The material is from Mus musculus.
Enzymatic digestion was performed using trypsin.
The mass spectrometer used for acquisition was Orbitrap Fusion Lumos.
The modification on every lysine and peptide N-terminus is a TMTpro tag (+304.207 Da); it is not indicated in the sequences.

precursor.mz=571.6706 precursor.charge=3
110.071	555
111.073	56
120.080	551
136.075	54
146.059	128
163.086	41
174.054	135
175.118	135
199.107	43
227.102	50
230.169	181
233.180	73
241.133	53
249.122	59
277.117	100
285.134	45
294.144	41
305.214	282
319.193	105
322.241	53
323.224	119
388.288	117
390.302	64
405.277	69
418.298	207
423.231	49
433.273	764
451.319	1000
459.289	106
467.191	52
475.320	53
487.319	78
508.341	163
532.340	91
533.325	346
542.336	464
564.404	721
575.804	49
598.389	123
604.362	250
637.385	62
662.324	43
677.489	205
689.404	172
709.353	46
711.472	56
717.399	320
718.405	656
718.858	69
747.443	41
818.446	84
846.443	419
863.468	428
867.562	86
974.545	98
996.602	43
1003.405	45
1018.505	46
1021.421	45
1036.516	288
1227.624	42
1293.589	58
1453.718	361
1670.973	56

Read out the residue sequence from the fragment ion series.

Since the precursor at m/z 571.6706 has charge 3+, its neutral mass is 1711.990 Da.

y series, reading in from the C-terminus, initial value water plus a proton (19.018):
y1 451.319: +432.301 = K(+304.21)
y2 564.404: +113.085 = L/I
y3 677.489: +113.085 = L/I
y4 867.562: +190.073 = W(+3.99)
y5 996.602: +129.040 = E
Between the last y ion and the whole peptide (MH+): 716.40 = a gap of unknown composition

b series (read from the N-terminus; start 1.007, a proton):
b1 433.273: +432.266 = Q with the terminal +304.21
b3 717.399: +284.126 = a gap (could be F + H, in either order)
b4 846.443: +129.044 = E
b5 1036.516: +190.073 = W(+3.99)
The gap from the last b ion to the whole peptide (MH+, less water) is 658.47, which corresponds to a gap of unknown composition

These singly charged ions give only part of the sequence: Q[284.126 Da]EW(kyn)LLK. L stands for leucine or isoleucine, which have the same mass.

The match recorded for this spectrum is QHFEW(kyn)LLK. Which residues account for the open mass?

Gap 284.126 -> HF (284.127)
The whole peptide comes to 1711.991 Da, against 1711.990 measured.

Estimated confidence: fairly confident, 90%
Identified fragments: 110.071 (immonium H) | 111.073 (immonium H iso1) | 120.080 (immonium F) | 249.122 (internal FE-CO) | 277.117 (internal FE) | 285.134 (internal HF) | 305.214 (intact tag) | 405.277 (a(1)) | 433.273 (b(1)) | 451.319 (y(1)) | 467.191 (internal FEW(kyn)) | 542.336 (a(2)) | 564.404 (y(2)) | 677.489 (y(3)) | 689.404 (a(3)) | 717.399 (b(3)) | 818.446 (a(4)) | 846.443 (b(4)) | 867.562 (y(4)) | 996.602 (y(5)) | 1018.505 (b(5)-H2O) | 1036.516 (b(5))